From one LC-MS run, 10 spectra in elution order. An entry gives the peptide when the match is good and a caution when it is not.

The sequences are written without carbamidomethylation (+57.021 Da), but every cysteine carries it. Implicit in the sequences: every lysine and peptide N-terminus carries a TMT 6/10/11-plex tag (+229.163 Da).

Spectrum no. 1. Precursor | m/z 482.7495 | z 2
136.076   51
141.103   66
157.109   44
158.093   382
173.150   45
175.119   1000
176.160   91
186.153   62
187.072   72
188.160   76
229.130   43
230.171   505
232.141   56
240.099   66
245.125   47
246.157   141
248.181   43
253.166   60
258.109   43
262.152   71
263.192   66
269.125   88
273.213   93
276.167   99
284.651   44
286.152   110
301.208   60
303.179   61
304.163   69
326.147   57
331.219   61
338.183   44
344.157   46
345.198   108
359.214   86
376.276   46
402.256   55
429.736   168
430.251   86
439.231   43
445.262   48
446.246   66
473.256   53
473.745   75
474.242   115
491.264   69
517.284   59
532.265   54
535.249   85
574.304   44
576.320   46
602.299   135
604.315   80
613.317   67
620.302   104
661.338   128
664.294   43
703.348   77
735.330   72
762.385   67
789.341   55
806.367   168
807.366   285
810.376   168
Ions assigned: 157.109 y1-H2O | 158.093 y1-NH3 | 175.119 y1 | 230.171 intact tag | 273.213 a1 | 286.152 y2-H2O | 301.208 b1 | 304.163 y2 | 344.157 y3-NH3 | 402.256 a2 | 430.251 b2 | 473.745 precursor-H2O²⁺ | 474.242 precursor-NH3²⁺ | 517.284 b3 | 535.249 y5 | 576.320 a4 | 604.315 b4 | 661.338 b5 | 664.294 y6
Hits:
- AESSGER (highly likely, 95%)
Calculated mass: 963.4824 Da
Taxon: Mus musculus
Neutral mass: 963.484 Da

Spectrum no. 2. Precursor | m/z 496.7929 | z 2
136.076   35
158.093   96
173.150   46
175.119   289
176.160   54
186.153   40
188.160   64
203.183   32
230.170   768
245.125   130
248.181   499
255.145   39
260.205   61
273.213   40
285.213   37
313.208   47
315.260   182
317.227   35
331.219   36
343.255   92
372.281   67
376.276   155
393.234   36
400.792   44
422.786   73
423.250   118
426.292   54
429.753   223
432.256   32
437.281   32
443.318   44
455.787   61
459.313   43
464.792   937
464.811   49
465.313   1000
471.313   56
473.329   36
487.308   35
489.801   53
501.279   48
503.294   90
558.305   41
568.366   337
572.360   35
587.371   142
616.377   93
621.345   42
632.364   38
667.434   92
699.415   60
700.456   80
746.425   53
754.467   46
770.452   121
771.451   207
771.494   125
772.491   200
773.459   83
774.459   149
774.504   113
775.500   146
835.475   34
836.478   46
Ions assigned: 158.093 y1-NH3 | 175.119 y1 | 230.170 intact tag | 245.125 y2-NH3 | 426.292 b2-CH4SO | 432.256 y4 | 464.792 precursor-CH4SO²⁺ | 503.294 y5 | 568.366 b4-CH4SO | 616.377 y6 | 632.364 b4 | 667.434 b5-CH4SO | 754.467 b6-CH4SO
Hits:
- M(ox)LAAVSR (highly likely, 90%)
Calculated mass: 991.5687 Da
Taxon: Mus musculus
Neutral mass: 991.571 Da

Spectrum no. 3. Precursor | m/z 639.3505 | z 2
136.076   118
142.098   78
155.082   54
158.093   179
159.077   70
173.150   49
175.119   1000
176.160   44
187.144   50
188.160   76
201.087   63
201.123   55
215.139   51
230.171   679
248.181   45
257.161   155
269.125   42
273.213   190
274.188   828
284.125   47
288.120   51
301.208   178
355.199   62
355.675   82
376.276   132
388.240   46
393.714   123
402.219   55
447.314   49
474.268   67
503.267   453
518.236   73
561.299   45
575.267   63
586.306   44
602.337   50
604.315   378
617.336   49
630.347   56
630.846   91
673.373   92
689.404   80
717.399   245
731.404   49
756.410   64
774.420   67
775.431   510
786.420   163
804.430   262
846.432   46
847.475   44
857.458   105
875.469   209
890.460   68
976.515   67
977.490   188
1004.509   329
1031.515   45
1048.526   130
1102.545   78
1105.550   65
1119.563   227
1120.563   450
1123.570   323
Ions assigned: 158.093 y1-NH3 | 159.077 internal SA | 175.119 y1 | 187.144 internal TL-CO | 201.087 internal AE | 201.123 internal LS | 215.139 internal TL | 230.171 intact tag | 257.161 y2-NH3 | 273.213 a1 | 274.188 y2 | 288.120 internal SAE | 301.208 b1 | 388.240 b2 | 474.268 y4 | 503.267 b3 | 561.299 y5 | 586.306 b4-H2O | 604.315 b4 | 630.347 precursor-H2O²⁺ | 689.404 a5 | 717.399 b5 | 775.431 y7 | 786.420 b6-H2O | 804.430 b6 | 847.475 a7 | 857.458 b7-H2O | 875.469 b7 | 890.460 y8 | 976.515 a8 | 977.490 y9 | 1004.509 b8
Hits:
- ASDTLSAEVR (almost certain, 99%)
Calculated mass: 1276.6826 Da
Taxon: Mus musculus
Neutral mass: 1276.686 Da

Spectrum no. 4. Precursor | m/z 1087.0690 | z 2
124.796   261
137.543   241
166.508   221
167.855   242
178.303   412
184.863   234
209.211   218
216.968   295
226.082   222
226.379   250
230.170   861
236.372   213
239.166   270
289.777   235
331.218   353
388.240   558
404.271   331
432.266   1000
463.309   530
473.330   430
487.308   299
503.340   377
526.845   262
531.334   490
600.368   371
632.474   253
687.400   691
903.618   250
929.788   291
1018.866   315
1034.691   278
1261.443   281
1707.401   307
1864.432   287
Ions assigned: 230.170 intact tag | 331.218 b1 | 404.271 a2 | 432.266 b2 | 463.309 y2 | 503.340 a3 | 531.334 b3 | 600.368 y3 | 687.400 y4
Hits:
- TTVPEM(ox)EPLQDSHSK (highly likely, 90%)
Calculated mass: 2172.1138 Da
Taxon: Mus musculus
Neutral mass: 2172.123 Da

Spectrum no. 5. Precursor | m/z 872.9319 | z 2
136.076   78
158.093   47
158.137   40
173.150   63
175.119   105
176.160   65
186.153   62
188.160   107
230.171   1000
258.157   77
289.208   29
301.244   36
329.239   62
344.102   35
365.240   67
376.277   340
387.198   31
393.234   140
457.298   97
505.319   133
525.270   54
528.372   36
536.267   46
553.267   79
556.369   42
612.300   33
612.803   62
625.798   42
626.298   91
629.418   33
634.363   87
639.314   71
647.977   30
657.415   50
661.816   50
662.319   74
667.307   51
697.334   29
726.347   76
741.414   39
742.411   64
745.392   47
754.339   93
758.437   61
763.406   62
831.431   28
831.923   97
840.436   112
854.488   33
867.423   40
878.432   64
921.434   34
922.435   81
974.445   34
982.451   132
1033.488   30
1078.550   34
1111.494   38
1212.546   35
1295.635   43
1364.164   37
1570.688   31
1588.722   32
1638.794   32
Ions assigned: 136.076 imm. Y | 230.171 intact tag | 365.240 a1 | 376.277 y1 | 393.234 b1 | 505.319 y2 | 525.270 a2 | 553.267 b2 | 634.363 y3 | 639.314 a3 | 667.307 b3 | 726.347 a4 | 745.392 y4-H2O | 754.339 b4 | 763.406 y4 | 867.423 b5 | 878.432 y5 | 982.451 b6 | 1078.550 y7 | 1111.494 b7
Hits:
- YCNSLDEEEK (almost certain, 99%)
Calculated mass: 1743.8391 Da
Taxon: Mus musculus
Neutral mass: 1743.849 Da

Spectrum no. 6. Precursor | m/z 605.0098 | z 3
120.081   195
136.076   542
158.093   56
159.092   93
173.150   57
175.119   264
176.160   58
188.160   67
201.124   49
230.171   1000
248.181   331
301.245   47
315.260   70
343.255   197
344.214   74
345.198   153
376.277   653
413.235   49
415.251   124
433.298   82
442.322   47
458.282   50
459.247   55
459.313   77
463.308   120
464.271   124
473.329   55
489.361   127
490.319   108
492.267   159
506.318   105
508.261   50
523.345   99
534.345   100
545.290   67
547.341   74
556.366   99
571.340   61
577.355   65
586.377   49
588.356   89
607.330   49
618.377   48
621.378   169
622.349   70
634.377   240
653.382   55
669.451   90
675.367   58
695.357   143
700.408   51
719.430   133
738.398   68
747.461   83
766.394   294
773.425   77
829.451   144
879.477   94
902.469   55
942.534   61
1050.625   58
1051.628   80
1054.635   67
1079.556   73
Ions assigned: 136.076 imm. Y | 230.171 intact tag | 376.277 y1 | 463.308 y2 | 534.345 y3 | 621.378 y4 | 695.357 b5 | 738.398 a6 | 766.394 b6 | 879.477 b7 | 1079.556 b9
Hits:
- TGSYGALAEISASK (almost certain, 99%)
Calculated mass: 1812.0035 Da
Taxon: Mus musculus
Neutral mass: 1812.008 Da

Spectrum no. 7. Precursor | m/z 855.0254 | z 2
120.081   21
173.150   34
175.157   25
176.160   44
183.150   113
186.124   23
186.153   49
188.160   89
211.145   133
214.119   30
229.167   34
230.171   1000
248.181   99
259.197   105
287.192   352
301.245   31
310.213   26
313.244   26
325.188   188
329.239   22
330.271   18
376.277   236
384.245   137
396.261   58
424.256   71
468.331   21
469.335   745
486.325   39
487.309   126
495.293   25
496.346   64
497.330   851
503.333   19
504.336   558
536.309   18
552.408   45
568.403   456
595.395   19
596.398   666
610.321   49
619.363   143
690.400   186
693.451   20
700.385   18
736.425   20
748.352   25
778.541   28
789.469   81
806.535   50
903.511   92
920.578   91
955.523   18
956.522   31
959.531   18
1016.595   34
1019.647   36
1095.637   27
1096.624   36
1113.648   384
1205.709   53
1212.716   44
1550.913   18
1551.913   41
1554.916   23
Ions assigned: 183.150 internal PI-CO | 186.124 internal NV-CO | 211.145 internal PI | 214.119 internal NV | 230.171 intact tag | 259.197 a1 | 287.192 b1 | 310.213 internal PIV | 325.188 internal PLN | 376.277 y1 | 384.245 b2 | 424.256 internal VPLN | 469.335 a3 | 486.325 y2-H2O | 487.309 y2-NH3 | 495.293 internal PLNVA | 497.330 b3 | 504.336 y2 | 568.403 a4 | 596.398 b4 | 610.321 internal PLNVAD | 619.363 y3 | 690.400 y4 | 693.451 b5 | 778.541 a6 | 789.469 y5 | 806.535 b6 | 903.511 y6 | 920.578 b7 | 1016.595 y7 | 1019.647 b8 | 1095.637 y8-H2O | 1096.624 y8-NH3 | 1113.648 y8 | 1205.709 b10 | 1212.716 y9
Hits:
- GPIVPLNVADQK (almost certain, 99%)
Calculated mass: 1708.0289 Da
Taxon: Mus musculus
Neutral mass: 1708.036 Da

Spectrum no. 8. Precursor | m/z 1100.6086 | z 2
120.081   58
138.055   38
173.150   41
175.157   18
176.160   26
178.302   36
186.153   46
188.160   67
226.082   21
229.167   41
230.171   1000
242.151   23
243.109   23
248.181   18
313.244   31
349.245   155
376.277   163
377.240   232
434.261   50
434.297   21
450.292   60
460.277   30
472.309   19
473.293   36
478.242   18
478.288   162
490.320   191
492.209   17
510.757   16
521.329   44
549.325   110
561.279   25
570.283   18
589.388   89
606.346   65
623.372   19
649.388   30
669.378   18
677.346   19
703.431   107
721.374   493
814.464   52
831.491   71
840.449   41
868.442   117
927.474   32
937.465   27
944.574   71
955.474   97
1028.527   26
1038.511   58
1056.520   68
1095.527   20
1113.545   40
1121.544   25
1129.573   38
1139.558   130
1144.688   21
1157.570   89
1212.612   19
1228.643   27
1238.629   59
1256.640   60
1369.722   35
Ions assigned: 120.081 imm. F | 230.171 intact tag | 242.151 internal IQ | 243.109 internal QN | 349.245 a1 | 376.277 y1 | 377.240 b1 | 450.292 a2 | 460.277 b2-H2O | 472.309 y2-H2O | 473.293 y2-NH3 | 478.288 b2 | 490.320 y2 | 521.329 a3 | 549.325 b3 | 589.388 y3 | 606.346 b4 | 623.372 y9²⁺ | 703.431 y4 | 721.374 b5 | 814.464 y5-NH3 | 831.491 y5 | 840.449 a6 | 868.442 b6 | 927.474 a7 | 937.465 b7-H2O | 944.574 y6 | 955.474 b7 | 1028.527 a8 | 1038.511 b8-H2O | 1056.520 b8 | 1129.573 a9 | 1139.558 b9-H2O | 1144.688 y8 | 1157.570 b9 | 1228.643 a10 | 1238.629 b10-H2O | 1256.640 b10 | 1369.722 b11
Hits:
- FTAGDFSTTVIQNVNK (almost certain, 99%)
Calculated mass: 2199.1941 Da
Taxon: Mus musculus
Neutral mass: 2199.203 Da

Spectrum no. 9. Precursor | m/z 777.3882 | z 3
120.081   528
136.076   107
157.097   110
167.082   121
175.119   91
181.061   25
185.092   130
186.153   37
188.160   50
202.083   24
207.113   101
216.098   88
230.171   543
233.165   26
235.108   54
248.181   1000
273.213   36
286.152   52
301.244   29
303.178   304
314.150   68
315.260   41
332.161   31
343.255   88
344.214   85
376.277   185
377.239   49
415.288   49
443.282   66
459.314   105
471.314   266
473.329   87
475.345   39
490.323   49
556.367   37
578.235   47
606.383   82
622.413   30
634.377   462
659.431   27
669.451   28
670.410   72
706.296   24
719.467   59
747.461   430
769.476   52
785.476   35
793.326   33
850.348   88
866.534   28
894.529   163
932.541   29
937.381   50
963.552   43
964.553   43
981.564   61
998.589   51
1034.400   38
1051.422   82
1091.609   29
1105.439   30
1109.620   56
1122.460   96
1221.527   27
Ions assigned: 120.081 imm. F | 136.076 imm. Y | 175.119 y1 | 202.083 internal NS | 207.113 internal FS-CO | 216.098 internal SQ | 230.171 intact tag | 235.108 internal FS | 286.152 y2-NH3 | 303.178 y2 | 315.260 a1 | 343.255 b1 | 471.314 b2 | 578.235 y4 | 606.383 a3 | 634.377 b3 | 706.296 y5 | 719.467 a4 | 747.461 b4 | 793.326 y6 | 850.348 y7 | 866.534 a5 | 894.529 b5 | 937.381 y8 | 963.552 b6-H2O | 964.553 b6-H2O 13C | 981.564 b6 | 1034.400 y9-NH3 | 1051.422 y9 | 1091.609 b7-H2O | 1105.439 y10-NH3 | 1109.620 b7 | 1122.460 y10 | 1221.527 y11
Hits:
- LQYLFSQVANSGSQCDQR (almost certain, 99%)
Calculated mass: 2329.1324 Da
Taxon: Mus musculus
Neutral mass: 2329.143 Da

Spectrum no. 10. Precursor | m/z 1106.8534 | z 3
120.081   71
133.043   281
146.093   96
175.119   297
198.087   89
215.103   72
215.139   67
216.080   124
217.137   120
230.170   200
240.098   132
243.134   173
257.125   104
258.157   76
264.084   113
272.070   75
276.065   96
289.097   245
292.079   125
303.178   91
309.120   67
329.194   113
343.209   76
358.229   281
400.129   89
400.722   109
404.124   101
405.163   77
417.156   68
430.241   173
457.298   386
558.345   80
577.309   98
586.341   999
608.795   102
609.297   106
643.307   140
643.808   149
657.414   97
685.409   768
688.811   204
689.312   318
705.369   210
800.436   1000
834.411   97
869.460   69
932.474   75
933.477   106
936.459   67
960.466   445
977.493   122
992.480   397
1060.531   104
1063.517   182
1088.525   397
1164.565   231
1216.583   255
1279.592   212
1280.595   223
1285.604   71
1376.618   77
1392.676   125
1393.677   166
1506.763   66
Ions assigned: 120.081 imm. F | 133.043 imm. C(cam) | 175.119 y1 | 215.103 internal VD | 215.139 internal LE-CO | 230.170 intact tag | 243.134 internal LE | 257.125 internal QQ | 258.157 y2-CH4SO | 264.084 internal CM-CO | 276.065 internal DC | 289.097 internal CQ | 292.079 internal CM | 329.194 y3-CH4SO | 358.229 b1 | 404.124 internal DCQ | 405.163 internal CML | 417.156 internal CQQ | 430.241 y4-CH4SO | 457.298 b2 | 558.345 a3 | 577.309 y5-CH4SO | 586.341 b3 | 657.414 a4 | 685.409 b4 | 705.369 y6-CH4SO | 800.436 b5 | 834.411 y7-CH4SO | 932.474 a6 | 960.466 b6 | 992.480 y9-CH4SO | 1060.531 a7 | 1063.517 y10-CH4SO | 1088.525 b7 | 1164.565 y11-CH4SO | 1216.583 b8 | 1279.592 y12-CH4SO | 1280.595 y12-CH4SO 13C | 1376.618 b9 | 1392.676 y13-CH4SO | 1393.677 y13-CH4SO 13C
Hits:
- QVEVDCQQCMLEILDTAGTEQFTAM(ox)R (about even, 55%)
- QVEVDCQQCM(ox)LEILDTAGTEQFTAMR (less likely, 35%)
Too few site-determining ions to place the modification firmly.
Taxon: Mus musculus
Neutral mass: 3317.538 Da

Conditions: organism=Mus musculus. Sample conditions: material: spinal cord, Triton X-100 insoluble fraction; extract: 0.5% Triton X-100 insoluble fraction. enzyme=trypsin. The mass spectrometer was Orbitrap Fusion Lumos.